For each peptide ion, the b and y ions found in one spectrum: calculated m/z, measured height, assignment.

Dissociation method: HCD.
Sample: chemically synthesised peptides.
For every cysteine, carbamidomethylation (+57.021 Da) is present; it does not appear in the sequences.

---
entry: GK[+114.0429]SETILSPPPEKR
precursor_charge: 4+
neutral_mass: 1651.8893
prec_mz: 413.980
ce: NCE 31
peakList:
- [362.211, 100, "y6(2+)"]
- [626.362, 57, "y5"]
- [313.685, 45, "y5(2+)"]
- [405.727, 30, "y7(2+)"]
- [723.415, 26, "y6"]
- [529.309, 25, "y4"]
- [617.289, 15, "b5"]
- [810.447, 11, "y7"]
- [730.373, 9, "b6"]
- [303.214, 8, "y2"]
- [175.119, 7, "y1"]
- [300.167, 6, "b2"]
- [462.269, 5, "y8(2+)"]
- [265.158, 4, "y4(2+)"]
- [923.531, 4, "y8"]
- [387.199, 3, "b3"]
- [516.241, 3, "b4"]
- [309.148, 2, "b5(2+)"]
- [432.257, 1, "y3"]

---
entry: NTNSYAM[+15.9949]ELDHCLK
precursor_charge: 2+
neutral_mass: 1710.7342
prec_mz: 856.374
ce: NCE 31
peakList:
- [216.098, 100, "b2"]
- [557.286, 81, "y4"]
- [1132.513, 74, "y9"]
- [420.228, 51, "y3"]
- [914.440, 51, "y7"]
- [672.313, 46, "y5"]
- [1061.475, 45, "y8"]
- [785.397, 42, "y6"]
- [748.829, 37, "y12(2+)"]
- [1295.576, 34, "y10"]
- [417.173, 28, "b4"]
- [1382.608, 24, "y11"]
- [691.808, 18, "y11(2+)"]
- [147.113, 17, "y1"]
- [799.353, 14, "y13(2+)"]
- [330.141, 13, "b3"]
- [648.292, 12, "y10(2+)"]
- [260.197, 11, "y2"]
- [1496.651, 11, "y12"]
- [566.760, 6, "y9(2+)"]

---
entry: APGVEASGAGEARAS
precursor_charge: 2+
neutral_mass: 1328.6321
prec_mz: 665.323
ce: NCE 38
peakList:
- [1005.460, 100, "y11"]
- [876.417, 85, "y10"]
- [805.380, 77, "y9"]
- [1161.549, 55, "y13"]
- [226.119, 53, "b3"]
- [718.348, 45, "y8"]
- [404.225, 36, "y4"]
- [169.097, 26, "b2"]
- [590.289, 20, "y6"]
- [629.805, 20, "y14(2+)"]
- [325.187, 16, "b4"]
- [454.230, 15, "b5"]
- [661.326, 13, "y7"]
- [1104.528, 13, "y12"]
- [333.188, 4, "y3"]
- [525.267, 4, "b6"]
- [533.268, 3, "y5"]
- [1258.602, 3, "y14"]
- [577.283, 2, "b13(2+)"]
- [669.320, 1, "b8"]

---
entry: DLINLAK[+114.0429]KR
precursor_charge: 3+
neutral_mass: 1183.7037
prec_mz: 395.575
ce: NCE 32
peakList:
- [616.389, 100, "y4"]
- [478.804, 81, "y7(2+)"]
- [422.262, 74, "y6(2+)"]
- [729.473, 65, "y5"]
- [843.516, 36, "y6"]
- [545.352, 35, "y3"]
- [365.240, 34, "y5(2+)"]
- [175.119, 21, "y1"]
- [229.118, 21, "b2"]
- [303.214, 15, "y2"]
- [308.698, 14, "y4(2+)"]
- [535.346, 4, "y8(2+)"]

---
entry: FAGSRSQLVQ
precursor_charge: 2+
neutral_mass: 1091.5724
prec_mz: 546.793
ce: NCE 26
peakList:
- [946.510, 100, "b9"]
- [147.076, 67, "y1"]
- [847.442, 66, "b8"]
- [874.474, 31, "y8"]
- [246.145, 18, "y2"]
- [734.358, 17, "b7"]
- [424.225, 12, "b8(2+)"]
- [945.511, 9, "y9"]
- [219.113, 8, "b2"]
- [367.683, 4, "b7(2+)"]
- [473.759, 3, "b9(2+)"]

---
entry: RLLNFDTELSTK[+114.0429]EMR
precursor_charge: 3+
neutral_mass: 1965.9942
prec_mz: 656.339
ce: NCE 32
peakList:
- [865.420, 100, "y6"]
- [989.505, 83, "b8"]
- [759.415, 48, "b6"]
- [778.388, 37, "y5"]
- [978.504, 37, "y7"]
- [677.340, 30, "y4"]
- [497.319, 29, "b4"]
- [860.462, 26, "b7"]
- [175.119, 25, "y1"]
- [644.388, 15, "b5"]
- [435.202, 14, "y3"]
- [306.159, 12, "y2"]
- [383.277, 11, "b3"]
- [1102.589, 10, "b9"]
- [1107.546, 10, "y8"]
- [389.697, 7, "y5(2+)"]
- [433.213, 7, "y6(2+)"]
- [554.277, 7, "y8(2+)"]
- [1189.621, 7, "b10"]

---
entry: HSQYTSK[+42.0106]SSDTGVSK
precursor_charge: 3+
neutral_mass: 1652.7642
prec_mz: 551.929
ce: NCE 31
peakList:
- [780.373, 100, "y8"]
- [693.341, 48, "y7"]
- [491.282, 29, "y5"]
- [234.145, 26, "y2"]
- [516.220, 26, "b4"]
- [606.309, 21, "y6"]
- [617.268, 21, "b5"]
- [704.300, 21, "b6"]
- [353.157, 17, "b3"]
- [950.479, 12, "y9"]
- [1037.511, 10, "y10"]
- [390.235, 9, "y4"]
- [225.098, 8, "b2"]
- [475.743, 8, "y9(2+)"]
- [874.405, 8, "b7"]
- [147.113, 7, "y1"]
- [309.138, 5, "b5(2+)"]
- [333.213, 4, "y3"]
- [481.222, 4, "b8(2+)"]
- [390.690, 1, "y8(2+)"]

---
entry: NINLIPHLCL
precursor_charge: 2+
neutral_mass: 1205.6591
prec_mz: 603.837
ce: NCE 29
peakList:
- [639.328, 100, "y5"]
- [979.539, 56, "y8"]
- [228.134, 34, "b2"]
- [752.412, 23, "y6"]
- [342.177, 17, "b3"]
- [455.261, 14, "b4"]
- [865.496, 12, "y7"]
- [542.276, 9, "y4"]
- [405.217, 4, "y3"]
- [292.133, 3, "y2"]
- [568.345, 2, "b5"]
- [132.102, 1, "y1"]

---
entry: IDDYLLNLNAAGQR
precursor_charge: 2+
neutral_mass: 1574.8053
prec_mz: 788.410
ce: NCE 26
peakList:
- [843.443, 100, "y8"]
- [956.527, 89, "y9"]
- [507.209, 63, "b4"]
- [616.316, 59, "y6"]
- [620.293, 46, "b5"]
- [344.145, 45, "b3"]
- [729.400, 38, "y7"]
- [1069.611, 30, "y10"]
- [360.199, 27, "y3"]
- [431.236, 22, "y4"]
- [502.273, 21, "y5"]
- [733.377, 12, "b6"]
- [175.119, 9, "y1"]
- [847.420, 9, "b7"]
- [229.118, 8, "b2"]
- [960.504, 7, "b8"]
- [1347.702, 5, "y12"]
- [303.178, 4, "y2"]
- [1232.675, 4, "y11"]
- [535.309, 3, "y10(2+)"]
- [616.841, 2, "y11(2+)"]
- [1145.584, 2, "b10"]
- [1462.729, 2, "y13"]
- [478.767, 1, "y9(2+)"]
- [1074.547, 1, "b9"]
- [1216.621, 1, "b11"]

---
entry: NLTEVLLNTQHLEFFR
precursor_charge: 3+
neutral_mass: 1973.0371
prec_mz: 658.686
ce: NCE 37
peakList:
- [1191.591, 100, "y9"]
- [848.441, 77, "y6"]
- [1304.675, 58, "y10"]
- [228.134, 55, "b2"]
- [711.382, 53, "y5"]
- [1077.548, 47, "y8"]
- [598.298, 46, "y4"]
- [469.256, 33, "y3"]
- [596.299, 33, "y9(2+)"]
- [652.841, 33, "y10(2+)"]
- [976.500, 33, "y7"]
- [709.383, 27, "y11(2+)"]
- [1417.759, 26, "y11"]
- [175.119, 21, "y1"]
- [424.724, 17, "y6(2+)"]
- [329.182, 15, "b3"]
- [539.277, 14, "y8(2+)"]
- [322.187, 13, "y2"]
- [758.917, 11, "y12(2+)"]
- [873.962, 6, "y14(2+)"]
- [1516.827, 5, "y12"]
- [488.754, 3, "y7(2+)"]
- [458.225, 2, "b4"]